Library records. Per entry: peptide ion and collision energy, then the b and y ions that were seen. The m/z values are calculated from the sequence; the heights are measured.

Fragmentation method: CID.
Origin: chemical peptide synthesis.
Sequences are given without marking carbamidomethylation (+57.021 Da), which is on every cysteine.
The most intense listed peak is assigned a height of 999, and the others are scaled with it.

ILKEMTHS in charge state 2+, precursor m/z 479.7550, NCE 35
227.175 280 b2
243.109 120 y2
302.623 160 y5++
344.156 93 y3
355.270 67 b3
358.704 40 b6++
366.671 999 y6++
423.213 480 y7++
427.234 626 b7++
484.313 27 b4
604.240 519 y5
615.353 53 b5
716.401 80 b6
732.334 972 y6
845.419 93 y7

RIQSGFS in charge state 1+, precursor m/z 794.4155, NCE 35
253.118 170 y2
270.192 30 b2
397.172 30 y4
398.251 50 b3
485.283 80 b4
525.230 170 y5
542.305 120 b5
638.314 70 y6
689.373 999 b6

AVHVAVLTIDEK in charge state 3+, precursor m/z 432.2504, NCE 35
252.637 87 y4++
276.155 565 y2
289.176 87 b6++
303.161 478 y5++
345.719 869 b7++
359.703 348 y6++
391.182 348 y3
396.242 608 b8++
452.784 87 b9++
478.277 87 b5
504.266 521 y4
510.298 130 b10++
577.346 521 b6
605.314 999 y5
690.430 348 b7
718.398 130 y6
791.477 87 b8

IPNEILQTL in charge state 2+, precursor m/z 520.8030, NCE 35
211.144 20 b2
233.150 479 y2
325.187 20 b3
361.208 296 y3
454.230 846 b4
474.292 296 y4
567.314 510 b5
587.376 41 y5
680.398 479 b6
716.419 41 y6
808.456 999 b7
830.462 20 y7
909.504 489 b8
927.515 20 y8

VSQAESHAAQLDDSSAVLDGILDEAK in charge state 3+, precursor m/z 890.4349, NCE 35
347.193 60 y3
386.203 20 b4
441.209 30 b9++
462.219 380 y4
505.239 20 b10++
536.798 20 y10++
572.316 10 y11++
575.304 310 y5
619.294 30 b12++
659.348 10 y13++
676.807 90 b13++
688.388 310 y6
716.862 50 y14++
720.323 140 b14++
739.337 30 b7
745.409 569 y7
763.840 130 b15++
774.375 30 y15++
799.358 490 b16++
810.374 40 b8
830.917 120 y16++
848.892 420 b17++
860.436 829 y8
881.411 210 b9
905.434 200 b18++
962.948 739 b19++
965.984 20 y19++
973.520 929 y9
991.458 110 b20++
1009.470 10 b10
1034.513 50 y20++
1048.000 519 b21++
1072.589 450 y10
1078.029 30 y21++
1104.543 999 b22++
1122.554 10 b11
1143.626 170 y11
1162.056 310 b23++
1178.069 40 y23++
1226.577 200 b24++
1230.658 100 y12
1237.581 70 b12
1242.098 20 y24++
1262.096 330 b25++
1317.690 60 y13
1352.608 40 b13
1432.717 30 y14
1439.640 10 b14
1526.672 20 b15
1597.709 10 b16
1809.861 10 b18

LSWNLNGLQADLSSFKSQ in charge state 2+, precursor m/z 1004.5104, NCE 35
362.203 260 y3
387.203 20 b3
491.746 10 y9++
501.246 140 b4
509.272 240 y4
596.304 589 y5
614.330 170 b5
683.336 999 y6
697.849 20 y13++
728.373 220 b6
754.391 30 y14++
785.394 60 b7
796.420 589 y7
811.413 100 y15++
887.960 70 b16++
898.478 170 b8
904.452 839 y16++
911.447 689 y8
931.476 519 b17++
947.968 120 y17++
982.484 879 y9
1026.537 150 b9
1097.574 180 b10
1110.543 789 y10
1212.601 320 b11
1223.627 200 y11
1280.648 799 y12
1325.685 270 b12
1394.691 879 y13
1412.717 190 b13
1499.749 70 b14
1507.775 240 y14
1621.818 100 y15
1646.817 170 b15
1774.912 100 b16
1861.944 20 b17

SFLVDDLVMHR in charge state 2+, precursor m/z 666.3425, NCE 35
235.108 220 b2
312.178 110 y2
328.189 30 y5++
348.192 290 b3
385.703 30 y6++
443.218 509 y3
447.260 80 b4
492.750 220 y8++
542.287 330 y4
549.292 519 y9++
562.287 60 b5
579.287 10 b10++
622.826 60 y10++
655.371 180 y5
677.314 30 b6
770.398 390 y6
790.398 70 b7
885.425 999 y7
889.467 60 b8
984.493 559 y8
1020.507 20 b9
1097.577 180 y9
1157.566 80 b10